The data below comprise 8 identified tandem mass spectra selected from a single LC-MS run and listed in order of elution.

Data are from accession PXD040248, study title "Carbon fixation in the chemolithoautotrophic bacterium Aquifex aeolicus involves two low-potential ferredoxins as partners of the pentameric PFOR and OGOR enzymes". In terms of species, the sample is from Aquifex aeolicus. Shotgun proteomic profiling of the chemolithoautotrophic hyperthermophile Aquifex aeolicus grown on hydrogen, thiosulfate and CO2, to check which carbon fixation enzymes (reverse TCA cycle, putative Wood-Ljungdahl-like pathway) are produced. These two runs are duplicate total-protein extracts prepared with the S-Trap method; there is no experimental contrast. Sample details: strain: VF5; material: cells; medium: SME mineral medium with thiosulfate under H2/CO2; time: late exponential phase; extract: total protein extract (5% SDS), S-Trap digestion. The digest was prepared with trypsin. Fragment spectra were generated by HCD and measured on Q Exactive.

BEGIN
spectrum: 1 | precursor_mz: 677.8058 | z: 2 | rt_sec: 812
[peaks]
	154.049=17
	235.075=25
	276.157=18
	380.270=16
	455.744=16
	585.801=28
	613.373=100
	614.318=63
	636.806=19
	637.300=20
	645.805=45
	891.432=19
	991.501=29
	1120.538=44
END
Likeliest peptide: SM[+15.9949]ETEEVKEEK
Confidence in the match: good
Could also be: none
Modifications: oxidation on M2 | Intensity explained: 35% | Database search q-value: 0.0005
Fragment annotation: {"235.075": "b2", "276.157": "y2", "645.805": "prec-CH4SO²⁺", "991.501": "y8", "1120.538": "y9"}

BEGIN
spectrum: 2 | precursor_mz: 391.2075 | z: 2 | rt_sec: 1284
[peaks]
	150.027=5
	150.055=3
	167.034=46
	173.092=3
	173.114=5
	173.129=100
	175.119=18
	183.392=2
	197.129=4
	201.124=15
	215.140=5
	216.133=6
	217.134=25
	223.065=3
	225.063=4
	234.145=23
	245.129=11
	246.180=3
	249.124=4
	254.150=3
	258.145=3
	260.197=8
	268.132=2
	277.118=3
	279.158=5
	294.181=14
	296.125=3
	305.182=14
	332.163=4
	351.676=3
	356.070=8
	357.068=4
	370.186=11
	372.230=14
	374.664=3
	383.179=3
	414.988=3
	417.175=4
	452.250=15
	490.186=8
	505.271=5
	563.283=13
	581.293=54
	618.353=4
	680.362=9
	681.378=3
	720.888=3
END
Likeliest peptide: TVEFASK
Confidence in the match: firm
Could also be: none
Modifications: none | Intensity explained: 50% | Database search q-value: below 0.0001
Fragment annotation: {"173.129": "a2", "201.124": "b2", "216.133": "y2-H2O", "234.145": "y2", "249.124": "internal EF-CO", "277.118": "internal EF", "305.182": "y3", "452.250": "y4", "563.283": "y5-H2O", "581.293": "y5", "680.362": "y6"}

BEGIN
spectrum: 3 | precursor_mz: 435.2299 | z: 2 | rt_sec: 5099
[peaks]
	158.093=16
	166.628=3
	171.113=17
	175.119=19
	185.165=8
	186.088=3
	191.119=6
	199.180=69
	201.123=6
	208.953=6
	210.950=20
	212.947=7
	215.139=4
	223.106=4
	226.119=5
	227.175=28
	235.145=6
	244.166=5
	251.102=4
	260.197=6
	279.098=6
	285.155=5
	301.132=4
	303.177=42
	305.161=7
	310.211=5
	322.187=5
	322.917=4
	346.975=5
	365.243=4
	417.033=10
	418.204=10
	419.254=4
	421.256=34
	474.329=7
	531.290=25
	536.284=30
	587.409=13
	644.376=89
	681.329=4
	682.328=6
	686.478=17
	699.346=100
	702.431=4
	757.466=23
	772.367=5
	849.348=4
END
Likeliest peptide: AVYDVFR
Confidence in the match: firm
Could also be: none
Modifications: none | Intensity explained: 32% | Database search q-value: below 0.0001
Fragment annotation: {"158.093": "y1-NH3", "171.113": "b2", "175.119": "y1", "305.161": "y2-NH3", "322.187": "y2", "421.256": "y3", "536.284": "y4", "681.329": "y5-H2O", "699.346": "y5"}

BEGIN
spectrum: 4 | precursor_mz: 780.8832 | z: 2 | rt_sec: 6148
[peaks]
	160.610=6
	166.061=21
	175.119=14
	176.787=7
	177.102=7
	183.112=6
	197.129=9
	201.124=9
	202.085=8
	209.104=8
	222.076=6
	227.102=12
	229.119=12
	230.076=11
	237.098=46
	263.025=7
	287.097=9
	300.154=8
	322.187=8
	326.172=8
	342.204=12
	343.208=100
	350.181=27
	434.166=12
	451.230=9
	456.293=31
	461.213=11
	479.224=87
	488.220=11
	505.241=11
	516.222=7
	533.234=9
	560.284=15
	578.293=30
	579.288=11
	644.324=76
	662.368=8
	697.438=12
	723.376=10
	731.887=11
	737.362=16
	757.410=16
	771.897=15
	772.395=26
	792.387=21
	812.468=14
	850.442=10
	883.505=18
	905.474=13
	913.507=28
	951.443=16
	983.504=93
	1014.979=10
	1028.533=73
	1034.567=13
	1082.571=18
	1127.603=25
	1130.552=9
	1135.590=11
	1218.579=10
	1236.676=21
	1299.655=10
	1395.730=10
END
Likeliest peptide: FGDNVDTDQIIPAR
Confidence in the match: firm
Could also be: none
Modifications: none | Intensity explained: 29% | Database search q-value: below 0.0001
Fragment annotation: {"175.119": "y1", "177.102": "a2", "287.097": "internal GDN", "343.208": "y3", "434.166": "b4", "456.293": "y4", "505.241": "a5", "533.234": "b5", "697.438": "y6", "812.468": "y7", "913.507": "y8", "1028.533": "y9", "1127.603": "y10", "1218.579": "b11"}

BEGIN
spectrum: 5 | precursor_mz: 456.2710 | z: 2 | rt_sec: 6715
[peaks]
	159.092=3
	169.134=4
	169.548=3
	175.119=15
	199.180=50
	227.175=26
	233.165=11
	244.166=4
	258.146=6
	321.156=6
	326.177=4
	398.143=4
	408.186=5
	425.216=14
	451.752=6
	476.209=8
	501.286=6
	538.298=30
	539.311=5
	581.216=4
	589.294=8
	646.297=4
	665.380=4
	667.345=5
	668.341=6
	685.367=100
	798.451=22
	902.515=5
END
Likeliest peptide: ILFLSYR
Confidence in the match: firm
Could also be: none
Modifications: none | Intensity explained: 75% | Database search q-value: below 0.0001
Fragment annotation: {"175.119": "y1", "199.180": "a2", "227.175": "b2", "321.156": "y2-NH3", "408.186": "y3-NH3", "425.216": "y3", "538.298": "y4", "668.341": "y5-NH3", "685.367": "y5", "798.451": "y6"}

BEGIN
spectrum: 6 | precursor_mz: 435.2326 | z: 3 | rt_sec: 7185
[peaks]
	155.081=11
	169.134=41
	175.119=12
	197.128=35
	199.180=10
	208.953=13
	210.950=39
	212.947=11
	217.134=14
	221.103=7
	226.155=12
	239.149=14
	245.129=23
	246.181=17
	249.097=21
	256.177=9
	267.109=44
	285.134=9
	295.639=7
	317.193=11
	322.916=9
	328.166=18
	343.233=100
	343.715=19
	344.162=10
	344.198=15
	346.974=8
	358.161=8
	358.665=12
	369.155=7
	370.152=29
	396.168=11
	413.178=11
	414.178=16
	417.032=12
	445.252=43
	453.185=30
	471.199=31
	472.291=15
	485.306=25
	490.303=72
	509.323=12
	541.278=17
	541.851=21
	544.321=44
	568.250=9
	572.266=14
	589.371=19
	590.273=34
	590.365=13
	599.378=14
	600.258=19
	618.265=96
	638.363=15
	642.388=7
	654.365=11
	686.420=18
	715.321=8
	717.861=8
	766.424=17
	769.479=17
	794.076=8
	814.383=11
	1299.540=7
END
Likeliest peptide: EHFGFPVFPVK
Confidence in the match: firm
Could also be: none
Modifications: none | Intensity explained: 56% | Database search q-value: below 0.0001
Fragment annotation: {"169.134": "internal PV-CO", "197.128": "internal PV", "217.134": "internal FP-CO", "245.129": "internal FP", "246.181": "y2", "249.097": "b2-H2O", "267.109": "b2", "285.134": "internal HF", "343.233": "y3", "343.715": "y6²⁺", "344.198": "internal FPV", "358.161": "b6²⁺", "396.168": "b3-H2O", "414.178": "b3", "453.185": "b4-H2O", "471.199": "b4", "472.291": "y4-H2O", "490.303": "y4", "589.371": "y5", "590.273": "a5", "600.258": "b5-H2O", "618.265": "b5", "686.420": "y6", "715.321": "b6", "814.383": "b7"}

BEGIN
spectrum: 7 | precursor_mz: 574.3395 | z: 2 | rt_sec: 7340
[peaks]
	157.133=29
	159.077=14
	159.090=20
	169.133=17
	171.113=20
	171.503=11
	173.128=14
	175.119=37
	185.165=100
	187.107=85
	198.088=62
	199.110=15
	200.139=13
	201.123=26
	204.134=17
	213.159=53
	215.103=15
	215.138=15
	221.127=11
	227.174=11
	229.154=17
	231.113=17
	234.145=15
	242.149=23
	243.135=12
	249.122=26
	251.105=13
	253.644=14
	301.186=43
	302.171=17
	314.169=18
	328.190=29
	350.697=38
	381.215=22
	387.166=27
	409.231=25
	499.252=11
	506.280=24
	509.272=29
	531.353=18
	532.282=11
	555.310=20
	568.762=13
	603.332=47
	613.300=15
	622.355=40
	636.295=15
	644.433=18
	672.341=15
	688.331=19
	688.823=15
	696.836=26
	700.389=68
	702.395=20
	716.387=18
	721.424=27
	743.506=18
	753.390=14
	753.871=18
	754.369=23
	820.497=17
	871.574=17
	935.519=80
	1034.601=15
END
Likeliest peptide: IVDVVLGAFSK
Confidence in the match: firm
Could also be: none
Modifications: none | Intensity explained: 29% | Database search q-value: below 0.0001
Fragment annotation: {"185.165": "a2", "213.159": "b2", "234.145": "y2", "242.149": "internal LGA", "314.169": "internal VDV", "328.190": "b3", "381.215": "y3", "509.272": "y5", "622.355": "y6", "721.424": "y7", "820.497": "y8", "935.519": "y9", "1034.601": "y10"}

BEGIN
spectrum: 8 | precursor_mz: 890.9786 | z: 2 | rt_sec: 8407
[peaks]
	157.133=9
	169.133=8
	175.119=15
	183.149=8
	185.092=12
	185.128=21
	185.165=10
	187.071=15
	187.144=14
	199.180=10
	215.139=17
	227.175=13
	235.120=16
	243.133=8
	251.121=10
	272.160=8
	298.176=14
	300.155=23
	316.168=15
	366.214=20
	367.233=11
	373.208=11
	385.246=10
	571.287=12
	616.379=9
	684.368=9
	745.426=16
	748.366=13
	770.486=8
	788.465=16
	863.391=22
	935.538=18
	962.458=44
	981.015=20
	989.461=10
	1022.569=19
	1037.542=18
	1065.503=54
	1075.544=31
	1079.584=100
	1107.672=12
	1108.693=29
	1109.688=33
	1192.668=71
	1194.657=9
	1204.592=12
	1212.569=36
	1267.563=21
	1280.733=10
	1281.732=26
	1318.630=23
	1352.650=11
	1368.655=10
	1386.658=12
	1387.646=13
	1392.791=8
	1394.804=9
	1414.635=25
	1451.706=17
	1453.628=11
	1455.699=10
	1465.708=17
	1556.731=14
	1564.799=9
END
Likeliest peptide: FGSPSILGSFTAGLALSR
Confidence in the match: good
Could also be: none
Modifications: none | Intensity explained: 29% | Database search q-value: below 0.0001
Fragment annotation: {"175.119": "y1", "272.160": "internal ALS", "298.176": "internal PSI", "385.246": "internal LALS", "571.287": "b6-H2O", "616.379": "y6", "684.368": "b7-H2O", "745.426": "y15²⁺", "788.465": "y8", "935.538": "y9", "1022.569": "y10", "1079.584": "y11", "1192.668": "y12", "1204.592": "b13-H2O", "1392.791": "y14"}